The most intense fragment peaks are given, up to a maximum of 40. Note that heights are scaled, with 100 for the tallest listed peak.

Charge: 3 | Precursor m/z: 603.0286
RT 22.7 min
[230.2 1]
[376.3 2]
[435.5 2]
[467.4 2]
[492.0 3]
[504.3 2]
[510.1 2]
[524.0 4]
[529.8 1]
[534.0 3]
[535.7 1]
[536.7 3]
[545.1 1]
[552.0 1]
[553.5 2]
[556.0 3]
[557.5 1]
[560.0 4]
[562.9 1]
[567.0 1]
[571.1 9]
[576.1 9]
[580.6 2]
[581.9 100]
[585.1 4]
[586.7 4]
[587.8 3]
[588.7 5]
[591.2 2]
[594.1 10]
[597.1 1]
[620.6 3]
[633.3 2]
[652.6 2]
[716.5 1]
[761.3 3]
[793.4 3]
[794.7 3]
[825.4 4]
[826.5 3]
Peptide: [TMT6plex]-K[TMT6plex]AM[Oxidation]QIQEQK[TMT6plex] 90%
Precursor mass error: -0.1 ppm
Intensity explained: 6%
Cleavages seen: 4 of 8
Protein: Structural maintenance of chromosomes protein 4 (SMC4, Q9NTJ3)
Residues the ladder does not order: K1-I5
Annotated peaks: y1 (376.3), y2 (504.3), b5++ (524.0), y3 (633.3), b7++ (652.6)

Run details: The sample material stems from Homo sapiens. The sample: run type: fraction series; material: hiPSC-derived pancreatic endocrine cells and adult pancreatic islets (mixed in TMT pool); extract: basic pH reversed-phase peptide fraction. Enzymatic digestion was performed using trypsin. Acquisition: CID on Orbitrap Fusion. Expect fragment mass errors of up to 0.5 m/z.